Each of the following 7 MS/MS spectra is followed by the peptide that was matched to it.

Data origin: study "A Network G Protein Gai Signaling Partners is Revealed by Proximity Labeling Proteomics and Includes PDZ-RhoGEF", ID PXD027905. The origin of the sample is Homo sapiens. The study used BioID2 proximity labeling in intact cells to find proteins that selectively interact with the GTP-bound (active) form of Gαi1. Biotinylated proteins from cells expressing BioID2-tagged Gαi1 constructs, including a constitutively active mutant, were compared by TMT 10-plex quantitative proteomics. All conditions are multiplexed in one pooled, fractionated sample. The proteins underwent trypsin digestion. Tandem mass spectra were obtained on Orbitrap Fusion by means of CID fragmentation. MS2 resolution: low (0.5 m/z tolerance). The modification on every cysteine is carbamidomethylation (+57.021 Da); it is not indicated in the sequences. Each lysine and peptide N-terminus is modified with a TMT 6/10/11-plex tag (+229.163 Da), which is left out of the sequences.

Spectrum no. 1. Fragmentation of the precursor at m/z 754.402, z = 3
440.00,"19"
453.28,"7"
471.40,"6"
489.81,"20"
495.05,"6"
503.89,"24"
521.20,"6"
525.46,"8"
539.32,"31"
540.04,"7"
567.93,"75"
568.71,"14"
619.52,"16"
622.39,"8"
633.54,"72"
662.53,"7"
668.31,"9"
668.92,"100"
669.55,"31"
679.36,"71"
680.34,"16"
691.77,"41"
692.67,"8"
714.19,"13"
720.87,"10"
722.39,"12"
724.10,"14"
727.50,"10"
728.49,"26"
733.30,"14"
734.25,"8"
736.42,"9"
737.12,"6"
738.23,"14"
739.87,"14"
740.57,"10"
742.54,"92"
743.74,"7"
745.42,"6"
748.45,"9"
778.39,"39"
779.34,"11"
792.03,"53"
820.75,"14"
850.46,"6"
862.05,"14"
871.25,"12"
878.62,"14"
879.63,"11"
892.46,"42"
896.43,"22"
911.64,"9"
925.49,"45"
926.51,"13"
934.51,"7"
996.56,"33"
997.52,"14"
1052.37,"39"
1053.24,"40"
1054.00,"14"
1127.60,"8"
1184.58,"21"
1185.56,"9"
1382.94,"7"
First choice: KGFGGTAGMAFVGTVCSR
ID confidence: 99%
Modifications: only the fixed ones
Backbone bonds with an ion: 10 of 17
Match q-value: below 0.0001
Organism: Homo sapiens
Peak assignments:
440.00,"19" "?"
453.28,"7" "b5++"
471.40,"6" "?"
489.81,"20" "y9-H2O++"
495.05,"6" "?"
503.89,"24" "b6++"
521.20,"6" "y4"
525.46,"8" "?"
539.32,"31" "b7++"
540.04,"7" "?"
567.93,"75" "b8++"
568.71,"14" "?"
619.52,"16" "y12-H2O++"
622.39,"8" "y5"
633.54,"72" "b9++"
662.53,"7" "?"
668.31,"9" "?"
668.92,"100" "b10++"
669.55,"31" "?"
679.36,"71" "y6"
680.34,"16" "y6 iso1"
691.77,"41" "?"
692.67,"8" "?"
714.19,"13" "?"
720.87,"10" "?"
722.39,"12" "?"
724.10,"14" "?"
727.50,"10" "?"
728.49,"26" "?"
733.30,"14" "?"
734.25,"8" "?"
736.42,"9" "?"
737.12,"6" "?"
738.23,"14" "?"
739.87,"14" "?"
740.57,"10" "?"
742.54,"92" "b11++"
743.74,"7" "?"
745.42,"6" "?"
748.45,"9" "parent-H2O+++"
778.39,"39" "y7"
779.34,"11" "y7 iso1"
792.03,"53" "b12++"
820.75,"14" "b13++"
850.46,"6" "?"
862.05,"14" "b14-H2O++"
871.25,"12" "b14++"
878.62,"14" "?"
879.63,"11" "?"
892.46,"42" "?"
896.43,"22" "?"
911.64,"9" "b15-H2O++"
925.49,"45" "y8"
926.51,"13" "y8 iso1"
934.51,"7" "?"
996.56,"33" "y9"
997.52,"14" "y9 iso1"
1052.37,"39" "?"
1053.24,"40" "?"
1054.00,"14" "?"
1127.60,"8" "y10"
1184.58,"21" "y11"
1185.56,"9" "y11 iso1"
1382.94,"7" "?"

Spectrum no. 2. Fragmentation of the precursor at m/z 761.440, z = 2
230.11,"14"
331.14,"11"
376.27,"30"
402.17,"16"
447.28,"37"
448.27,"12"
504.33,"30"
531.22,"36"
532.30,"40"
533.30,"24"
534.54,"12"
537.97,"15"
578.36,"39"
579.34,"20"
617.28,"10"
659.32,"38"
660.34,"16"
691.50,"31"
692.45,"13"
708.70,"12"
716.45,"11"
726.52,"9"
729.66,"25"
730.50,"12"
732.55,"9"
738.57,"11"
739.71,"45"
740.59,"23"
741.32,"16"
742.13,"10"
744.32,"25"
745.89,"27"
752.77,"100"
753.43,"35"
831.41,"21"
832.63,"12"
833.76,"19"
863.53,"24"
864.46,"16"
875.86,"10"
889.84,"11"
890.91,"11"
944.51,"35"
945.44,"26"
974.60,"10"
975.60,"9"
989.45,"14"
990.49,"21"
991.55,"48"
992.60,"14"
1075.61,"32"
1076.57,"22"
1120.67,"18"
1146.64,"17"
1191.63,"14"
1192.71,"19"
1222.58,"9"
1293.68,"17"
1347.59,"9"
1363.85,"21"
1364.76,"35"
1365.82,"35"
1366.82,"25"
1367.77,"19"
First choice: TAEQTALMAK
ID confidence: 99%
Modifications: only the fixed ones
Backbone bonds with an ion: 8 of 9
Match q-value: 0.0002
Organism: Homo sapiens
Peak assignments:
230.11,"14" "?"
331.14,"11" "b1"
376.27,"30" "y1"
402.17,"16" "b2"
447.28,"37" "y2"
448.27,"12" "y2 iso1"
504.33,"30" "?"
531.22,"36" "b3"
532.30,"40" "?"
533.30,"24" "?"
534.54,"12" "?"
537.97,"15" "?"
578.36,"39" "y3"
579.34,"20" "y3 iso1"
617.28,"10" "?"
659.32,"38" "b4"
660.34,"16" "b4 iso1"
691.50,"31" "y4"
692.45,"13" "y4 iso1"
708.70,"12" "?"
716.45,"11" "?"
726.52,"9" "?"
729.66,"25" "?"
730.50,"12" "?"
732.55,"9" "?"
738.57,"11" "?"
739.71,"45" "?"
740.59,"23" "?"
741.32,"16" "?"
742.13,"10" "?"
744.32,"25" "?"
745.89,"27" "?"
752.77,"100" "parent-H2O++"
753.43,"35" "?"
831.41,"21" "b6"
832.63,"12" "?"
833.76,"19" "?"
863.53,"24" "y6"
864.46,"16" "y6 iso1"
875.86,"10" "?"
889.84,"11" "?"
890.91,"11" "?"
944.51,"35" "b7"
945.44,"26" "b7 iso1"
974.60,"10" "?"
975.60,"9" "?"
989.45,"14" "?"
990.49,"21" "?"
991.55,"48" "y7"
992.60,"14" "y7 iso1"
1075.61,"32" "b8"
1076.57,"22" "b8 iso1"
1120.67,"18" "y8"
1146.64,"17" "b9"
1191.63,"14" "y9"
1192.71,"19" "?"
1222.58,"9" "?"
1293.68,"17" "?"
1347.59,"9" "?"
1363.85,"21" "?"
1364.76,"35" "?"
1365.82,"35" "?"
1366.82,"25" "?"
1367.77,"19" "?"

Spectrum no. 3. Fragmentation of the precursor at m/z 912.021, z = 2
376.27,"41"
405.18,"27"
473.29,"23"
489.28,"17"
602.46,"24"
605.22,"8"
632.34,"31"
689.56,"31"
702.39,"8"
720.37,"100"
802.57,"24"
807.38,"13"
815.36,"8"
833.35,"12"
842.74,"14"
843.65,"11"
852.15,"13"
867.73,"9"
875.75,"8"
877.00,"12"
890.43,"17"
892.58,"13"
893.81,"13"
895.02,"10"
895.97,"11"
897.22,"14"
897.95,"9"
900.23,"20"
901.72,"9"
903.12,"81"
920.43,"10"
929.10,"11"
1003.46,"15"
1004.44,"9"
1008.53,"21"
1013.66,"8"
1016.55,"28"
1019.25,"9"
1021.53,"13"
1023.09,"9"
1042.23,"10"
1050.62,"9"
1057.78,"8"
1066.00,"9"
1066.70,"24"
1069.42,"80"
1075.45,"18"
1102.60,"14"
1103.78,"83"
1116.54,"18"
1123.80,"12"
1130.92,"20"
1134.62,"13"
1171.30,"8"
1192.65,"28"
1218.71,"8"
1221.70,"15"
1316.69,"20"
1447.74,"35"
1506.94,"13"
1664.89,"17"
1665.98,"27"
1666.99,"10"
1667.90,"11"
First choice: SCQDSLTLSLLK
ID confidence: 99%
Modifications: only the fixed ones
Backbone bonds with an ion: 10 of 11
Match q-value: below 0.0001
Organism: Homo sapiens
Peak assignments:
376.27,"41" "y1"
405.18,"27" "?"
473.29,"23" "?"
489.28,"17" "y2"
602.46,"24" "y3"
605.22,"8" "b3"
632.34,"31" "?"
689.56,"31" "y4"
702.39,"8" "b4-H2O"
720.37,"100" "b4"
802.57,"24" "y5"
807.38,"13" "b5"
815.36,"8" "?"
833.35,"12" "?"
842.74,"14" "?"
843.65,"11" "?"
852.15,"13" "?"
867.73,"9" "?"
875.75,"8" "?"
877.00,"12" "?"
890.43,"17" "?"
892.58,"13" "?"
893.81,"13" "?"
895.02,"10" "?"
895.97,"11" "?"
897.22,"14" "?"
897.95,"9" "?"
900.23,"20" "?"
901.72,"9" "?"
903.12,"81" "parent-H2O++"
920.43,"10" "b6"
929.10,"11" "?"
1003.46,"15" "b7-H2O"
1004.44,"9" "?"
1008.53,"21" "?"
1013.66,"8" "?"
1016.55,"28" "y7"
1019.25,"9" "?"
1021.53,"13" "b7"
1023.09,"9" "?"
1042.23,"10" "?"
1050.62,"9" "?"
1057.78,"8" "?"
1066.00,"9" "?"
1066.70,"24" "?"
1069.42,"80" "?"
1075.45,"18" "?"
1102.60,"14" "?"
1103.78,"83" "y8"
1116.54,"18" "b8-H2O"
1123.80,"12" "?"
1130.92,"20" "?"
1134.62,"13" "b8"
1171.30,"8" "?"
1192.65,"28" "?"
1218.71,"8" "y9"
1221.70,"15" "b9"
1316.69,"20" "b10-H2O"
1447.74,"35" "b11"
1506.94,"13" "y11"
1664.89,"17" "?"
1665.98,"27" "?"
1666.99,"10" "?"
1667.90,"11" "?"

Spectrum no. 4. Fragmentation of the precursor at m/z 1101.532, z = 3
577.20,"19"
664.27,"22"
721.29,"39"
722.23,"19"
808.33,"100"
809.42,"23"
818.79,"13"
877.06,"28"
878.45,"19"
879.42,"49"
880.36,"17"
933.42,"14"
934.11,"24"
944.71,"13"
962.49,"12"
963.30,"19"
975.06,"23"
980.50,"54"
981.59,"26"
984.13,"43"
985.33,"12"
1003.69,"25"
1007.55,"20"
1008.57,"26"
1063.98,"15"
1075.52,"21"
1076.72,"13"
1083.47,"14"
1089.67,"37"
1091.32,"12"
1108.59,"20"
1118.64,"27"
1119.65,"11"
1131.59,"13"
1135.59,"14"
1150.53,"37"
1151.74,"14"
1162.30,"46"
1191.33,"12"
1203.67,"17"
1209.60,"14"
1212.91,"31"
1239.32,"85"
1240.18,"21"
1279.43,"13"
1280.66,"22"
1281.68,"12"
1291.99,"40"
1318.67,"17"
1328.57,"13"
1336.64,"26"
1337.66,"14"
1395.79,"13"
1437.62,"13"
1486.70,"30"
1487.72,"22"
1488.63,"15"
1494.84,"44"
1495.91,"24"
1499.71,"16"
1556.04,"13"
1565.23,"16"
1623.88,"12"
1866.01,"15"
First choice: DVSSFLETTADVEEITGEGLTASGSGDVMR
ID confidence: 99%
Modifications: only the fixed ones
Backbone bonds with an ion: 20 of 29
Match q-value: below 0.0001
Organism: Homo sapiens
Peak assignments:
577.20,"19" "y5"
664.27,"22" "y6"
721.29,"39" "y7"
722.23,"19" "y7 iso1"
808.33,"100" "y8"
809.42,"23" "y8 iso1"
818.79,"13" "?"
877.06,"28" "b14++"
878.45,"19" "b6"
879.42,"49" "y9"
880.36,"17" "y9 iso1"
933.42,"14" "b15++"
934.11,"24" "?"
944.71,"13" "?"
962.49,"12" "y10-H2O"
963.30,"19" "?"
975.06,"23" "b16-H2O++"
980.50,"54" "y10"
981.59,"26" "y10 iso1"
984.13,"43" "b16++"
985.33,"12" "?"
1003.69,"25" "b17-H2O++ or y20-NH3++"
1007.55,"20" "b7"
1008.57,"26" "?"
1063.98,"15" "?"
1075.52,"21" "y11-H2O"
1076.72,"13" "?"
1083.47,"14" "?"
1089.67,"37" "?"
1091.32,"12" "?"
1108.59,"20" "b8"
1118.64,"27" "?"
1119.65,"11" "?"
1131.59,"13" "?"
1135.59,"14" "?"
1150.53,"37" "y12"
1151.74,"14" "?"
1162.30,"46" "b20++"
1191.33,"12" "?"
1203.67,"17" "b21-H2O++"
1209.60,"14" "b9"
1212.91,"31" "b21++ or y24++"
1239.32,"85" "b22-H2O++"
1240.18,"21" "?"
1279.43,"13" "?"
1280.66,"22" "b10"
1281.68,"12" "b10 iso1"
1291.99,"40" "b23++"
1318.67,"17" "y14-H2O"
1328.57,"13" "?"
1336.64,"26" "y14"
1337.66,"14" "y14 iso1"
1395.79,"13" "b11"
1437.62,"13" "y15"
1486.70,"30" "?"
1487.72,"22" "?"
1488.63,"15" "?"
1494.84,"44" "b12"
1495.91,"24" "b12 iso1"
1499.71,"16" "b28++"
1556.04,"13" "?"
1565.23,"16" "b29++"
1623.88,"12" "b13"
1866.01,"15" "b15"

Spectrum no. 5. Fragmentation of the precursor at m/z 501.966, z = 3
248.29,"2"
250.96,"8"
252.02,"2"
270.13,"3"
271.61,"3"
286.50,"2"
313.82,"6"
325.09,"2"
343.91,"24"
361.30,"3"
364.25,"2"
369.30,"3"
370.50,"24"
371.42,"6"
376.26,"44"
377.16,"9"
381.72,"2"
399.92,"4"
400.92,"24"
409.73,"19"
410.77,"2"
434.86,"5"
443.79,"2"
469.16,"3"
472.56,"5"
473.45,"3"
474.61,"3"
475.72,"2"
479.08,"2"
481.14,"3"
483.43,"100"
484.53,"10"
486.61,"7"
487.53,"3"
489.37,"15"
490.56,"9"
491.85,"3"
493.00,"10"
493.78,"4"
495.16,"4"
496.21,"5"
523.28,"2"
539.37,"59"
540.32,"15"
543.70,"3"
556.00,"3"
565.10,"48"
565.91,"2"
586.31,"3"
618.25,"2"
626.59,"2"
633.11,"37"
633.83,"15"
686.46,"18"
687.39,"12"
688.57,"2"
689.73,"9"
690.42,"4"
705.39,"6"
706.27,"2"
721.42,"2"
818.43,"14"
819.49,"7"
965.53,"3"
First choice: STSLSLFYK
ID confidence: 99%
Modifications: only the fixed ones
Backbone bonds with an ion: 5 of 8
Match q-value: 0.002
Organism: Homo sapiens
Peak assignments:
248.29,"2" "?"
250.96,"8" "?"
252.02,"2" "?"
270.13,"3" "?"
271.61,"3" "?"
286.50,"2" "?"
313.82,"6" "?"
325.09,"2" "?"
343.91,"24" "y3++"
361.30,"3" "?"
364.25,"2" "?"
369.30,"3" "?"
370.50,"24" "?"
371.42,"6" "?"
376.26,"44" "y1"
377.16,"9" "y1 iso1"
381.72,"2" "?"
399.92,"4" "?"
400.92,"24" "?"
409.73,"19" "b6++"
410.77,"2" "?"
434.86,"5" "?"
443.79,"2" "y5++"
469.16,"3" "?"
472.56,"5" "?"
473.45,"3" "?"
474.61,"3" "?"
475.72,"2" "?"
479.08,"2" "?"
481.14,"3" "?"
483.43,"100" "b7++"
484.53,"10" "?"
486.61,"7" "?"
487.53,"3" "?"
489.37,"15" "?"
490.56,"9" "?"
491.85,"3" "?"
493.00,"10" "?"
493.78,"4" "?"
495.16,"4" "?"
496.21,"5" "?"
523.28,"2" "?"
539.37,"59" "y2"
540.32,"15" "y2 iso1"
543.70,"3" "?"
556.00,"3" "?"
565.10,"48" "b8++"
565.91,"2" "?"
586.31,"3" "?"
618.25,"2" "?"
626.59,"2" "?"
633.11,"37" "?"
633.83,"15" "?"
686.46,"18" "y3"
687.39,"12" "?"
688.57,"2" "?"
689.73,"9" "?"
690.42,"4" "?"
705.39,"6" "b5"
706.27,"2" "b5 iso1"
721.42,"2" "?"
818.43,"14" "b6"
819.49,"7" "b6 iso1"
965.53,"3" "b7"

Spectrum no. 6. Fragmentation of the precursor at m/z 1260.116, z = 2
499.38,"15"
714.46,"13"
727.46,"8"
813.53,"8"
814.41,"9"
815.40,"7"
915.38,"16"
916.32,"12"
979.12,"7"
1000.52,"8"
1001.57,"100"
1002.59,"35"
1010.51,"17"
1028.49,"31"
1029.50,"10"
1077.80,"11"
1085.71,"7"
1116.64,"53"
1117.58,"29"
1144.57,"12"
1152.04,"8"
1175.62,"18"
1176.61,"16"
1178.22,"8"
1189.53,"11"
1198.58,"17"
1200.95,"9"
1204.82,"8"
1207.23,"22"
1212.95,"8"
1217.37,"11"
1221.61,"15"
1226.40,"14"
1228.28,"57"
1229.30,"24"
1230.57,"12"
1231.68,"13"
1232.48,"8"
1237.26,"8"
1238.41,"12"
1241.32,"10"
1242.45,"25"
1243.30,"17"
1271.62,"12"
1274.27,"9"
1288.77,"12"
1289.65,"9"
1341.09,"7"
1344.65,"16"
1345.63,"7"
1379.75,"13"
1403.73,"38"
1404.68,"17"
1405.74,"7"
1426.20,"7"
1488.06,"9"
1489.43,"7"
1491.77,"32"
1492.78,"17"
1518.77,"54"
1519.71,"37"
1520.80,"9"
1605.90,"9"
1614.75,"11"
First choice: YSSCSTIFLDDSTVSQPNLR
ID confidence: 99%
Modifications: only the fixed ones
Backbone bonds with an ion: 12 of 19
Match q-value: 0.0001
Organism: Homo sapiens
Peak assignments:
499.38,"15" "y4"
714.46,"13" "y6"
727.46,"8" "b4"
813.53,"8" "y7"
814.41,"9" "b5"
815.40,"7" "?"
915.38,"16" "b6"
916.32,"12" "b6 iso1"
979.12,"7" "?"
1000.52,"8" "a7"
1001.57,"100" "y9"
1002.59,"35" "y9 iso1"
1010.51,"17" "b7-H2O"
1028.49,"31" "b7"
1029.50,"10" "b7 iso1"
1077.80,"11" "?"
1085.71,"7" "?"
1116.64,"53" "y10"
1117.58,"29" "y10 iso1"
1144.57,"12" "?"
1152.04,"8" "?"
1175.62,"18" "b8"
1176.61,"16" "b8 iso1"
1178.22,"8" "?"
1189.53,"11" "?"
1198.58,"17" "?"
1200.95,"9" "?"
1204.82,"8" "?"
1207.23,"22" "?"
1212.95,"8" "?"
1217.37,"11" "?"
1221.61,"15" "?"
1226.40,"14" "?"
1228.28,"57" "?"
1229.30,"24" "?"
1230.57,"12" "?"
1231.68,"13" "y11"
1232.48,"8" "y11 iso1"
1237.26,"8" "?"
1238.41,"12" "?"
1241.32,"10" "?"
1242.45,"25" "?"
1243.30,"17" "?"
1271.62,"12" "?"
1274.27,"9" "?"
1288.77,"12" "b9"
1289.65,"9" "b9 iso1"
1341.09,"7" "?"
1344.65,"16" "y12"
1345.63,"7" "y12 iso1"
1379.75,"13" "?"
1403.73,"38" "b10"
1404.68,"17" "b10 iso1"
1405.74,"7" "?"
1426.20,"7" "?"
1488.06,"9" "?"
1489.43,"7" "?"
1491.77,"32" "y13"
1492.78,"17" "y13 iso1"
1518.77,"54" "b11"
1519.71,"37" "b11 iso1"
1520.80,"9" "?"
1605.90,"9" "b12"
1614.75,"11" "?"

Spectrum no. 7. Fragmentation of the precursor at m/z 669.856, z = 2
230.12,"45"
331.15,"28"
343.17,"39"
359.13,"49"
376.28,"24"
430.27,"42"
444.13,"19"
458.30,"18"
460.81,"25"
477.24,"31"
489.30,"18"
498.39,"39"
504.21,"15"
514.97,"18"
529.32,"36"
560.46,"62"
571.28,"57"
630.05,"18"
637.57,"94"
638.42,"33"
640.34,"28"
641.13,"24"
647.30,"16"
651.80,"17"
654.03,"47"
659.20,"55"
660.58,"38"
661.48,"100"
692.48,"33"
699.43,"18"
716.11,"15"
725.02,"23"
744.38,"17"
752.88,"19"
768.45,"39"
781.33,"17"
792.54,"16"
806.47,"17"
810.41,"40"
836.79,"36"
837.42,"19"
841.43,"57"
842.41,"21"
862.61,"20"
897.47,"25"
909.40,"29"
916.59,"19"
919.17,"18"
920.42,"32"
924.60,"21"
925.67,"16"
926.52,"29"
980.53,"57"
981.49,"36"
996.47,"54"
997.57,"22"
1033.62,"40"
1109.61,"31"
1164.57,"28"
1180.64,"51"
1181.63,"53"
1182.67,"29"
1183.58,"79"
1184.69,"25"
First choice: EAVYNNIMR
ID confidence: 99%
Modifications: only the fixed ones
Backbone bonds with an ion: 8 of 8
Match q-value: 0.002
Organism: Homo sapiens
Peak assignments:
230.12,"45" "?"
331.15,"28" "a1"
343.17,"39" "?"
359.13,"49" "b1"
376.28,"24" "?"
430.27,"42" "b2"
444.13,"19" "?"
458.30,"18" "?"
460.81,"25" "?"
477.24,"31" "?"
489.30,"18" "?"
498.39,"39" "?"
504.21,"15" "?"
514.97,"18" "?"
529.32,"36" "b3"
560.46,"62" "?"
571.28,"57" "?"
630.05,"18" "?"
637.57,"94" "?"
638.42,"33" "?"
640.34,"28" "?"
641.13,"24" "?"
647.30,"16" "y5"
651.80,"17" "?"
654.03,"47" "?"
659.20,"55" "?"
660.58,"38" "parent-H2O++"
661.48,"100" "?"
692.48,"33" "b4"
699.43,"18" "?"
716.11,"15" "?"
725.02,"23" "?"
744.38,"17" "?"
752.88,"19" "?"
768.45,"39" "?"
781.33,"17" "?"
792.54,"16" "?"
806.47,"17" "b5"
810.41,"40" "y6"
836.79,"36" "?"
837.42,"19" "?"
841.43,"57" "?"
842.41,"21" "?"
862.61,"20" "?"
897.47,"25" "?"
909.40,"29" "y7"
916.59,"19" "?"
919.17,"18" "?"
920.42,"32" "b6"
924.60,"21" "?"
925.67,"16" "?"
926.52,"29" "?"
980.53,"57" "y8"
981.49,"36" "y8 iso1"
996.47,"54" "?"
997.57,"22" "?"
1033.62,"40" "b7"
1109.61,"31" "?"
1164.57,"28" "b8"
1180.64,"51" "?"
1181.63,"53" "?"
1182.67,"29" "?"
1183.58,"79" "?"
1184.69,"25" "?"